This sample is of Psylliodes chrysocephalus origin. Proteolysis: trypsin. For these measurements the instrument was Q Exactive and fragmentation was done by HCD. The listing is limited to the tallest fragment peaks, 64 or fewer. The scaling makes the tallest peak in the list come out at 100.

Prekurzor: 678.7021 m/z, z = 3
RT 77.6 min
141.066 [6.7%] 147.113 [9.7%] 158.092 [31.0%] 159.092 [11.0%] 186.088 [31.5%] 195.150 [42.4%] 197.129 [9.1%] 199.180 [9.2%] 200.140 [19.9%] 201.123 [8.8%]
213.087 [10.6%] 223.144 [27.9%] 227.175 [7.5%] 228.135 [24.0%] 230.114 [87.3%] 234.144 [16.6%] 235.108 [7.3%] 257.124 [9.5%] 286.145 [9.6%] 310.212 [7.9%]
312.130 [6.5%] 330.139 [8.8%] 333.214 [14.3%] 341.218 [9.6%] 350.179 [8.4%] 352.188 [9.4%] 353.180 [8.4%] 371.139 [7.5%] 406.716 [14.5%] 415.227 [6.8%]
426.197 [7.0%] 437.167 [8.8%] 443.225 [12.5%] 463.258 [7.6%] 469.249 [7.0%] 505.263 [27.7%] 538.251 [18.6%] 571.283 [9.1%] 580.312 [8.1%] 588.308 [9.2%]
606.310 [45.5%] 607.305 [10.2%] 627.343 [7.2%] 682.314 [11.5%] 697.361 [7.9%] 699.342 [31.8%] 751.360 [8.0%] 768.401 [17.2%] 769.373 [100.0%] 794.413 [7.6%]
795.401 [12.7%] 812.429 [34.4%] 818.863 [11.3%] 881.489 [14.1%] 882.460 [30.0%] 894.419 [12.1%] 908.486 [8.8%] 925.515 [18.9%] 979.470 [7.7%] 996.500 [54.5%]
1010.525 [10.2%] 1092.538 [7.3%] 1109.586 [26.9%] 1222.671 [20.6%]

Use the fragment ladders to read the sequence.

A neutral mass of 2033.084 Da follows from the precursor at m/z 678.7021 with charge 3+.

Series: y; read from: C-terminus; start: water plus a proton (19.018):
y1 147.113: +128.095 = K
y2 234.144: +87.031 = S
y3 333.214: +99.070 = V
y5 505.263: +172.049 = a gap (could be D + G, in either order)
y6 606.310: +101.047 = T
y7 769.373: +163.063 = Y
y8 882.460: +113.087 = L/I
y9 996.500: +114.040 = N
y10 1109.586: +113.086 = L/I
y11 1222.671: +113.085 = L/I
Remainder from the last y ion to MH+: 811.42 = residues not identified by this step

b ions in order from the N-terminus, measured from a proton (1.007):
b2 186.088: +185.081 = a gap (could be A + N, or G + Q, in either order)
b4 330.139: +144.051 = a gap (could be G + S, in either order)
b5 443.225: +113.086 = L/I
b6 571.283: +128.058 = Q
b7 699.342: +128.059 = Q
b8 812.429: +113.087 = L/I
b9 925.515: +113.086 = L/I

So far the sequence reads [185.081 Da][144.051 Da]LQQLLLNLYT[172.049 Da]VSK, with masses in place of the unread parts. Read L as L or I.

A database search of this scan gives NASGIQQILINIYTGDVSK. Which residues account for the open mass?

185.081: NA, 185.080 by calculation
144.051: SG, 144.053 by calculation
172.049: GD, 172.048 by calculation
Its calculated mass is 2033.079 Da, and the precursor gives 2033.084.

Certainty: near certain, 99%
Assigned peaks: {"y1": 147.113, "y2": 234.144, "y3": 333.214, "y5": 505.263, "y6": 606.310, "y7": 769.373, "y8": 882.460, "y9": 996.500, "y10": 1109.586, "y11": 1222.671, "y16^2+": 881.489, "b2": 186.088, "b4": 330.139, "b5": 443.225, "b6": 571.283, "b7": 699.342, "b8": 812.429, "b9": 925.515, "y7-H2O": 751.360, "y9-NH3": 979.470, "b4-H2O": 312.130, "b5-NH3": 426.197, "b7-NH3": 682.314, "b8-H2O": 794.413, "b8-NH3": 795.401, "b9-NH3": 908.486, "a2": 158.092, "a5": 415.227, "internal-IL-CO": 199.180, "internal-IN-CO": 200.140, "internal-IL": 227.175, "internal-IN": 228.135, "internal-QQ": 257.124, "internal-LIN": 341.218, "internal-YTGD": 437.167}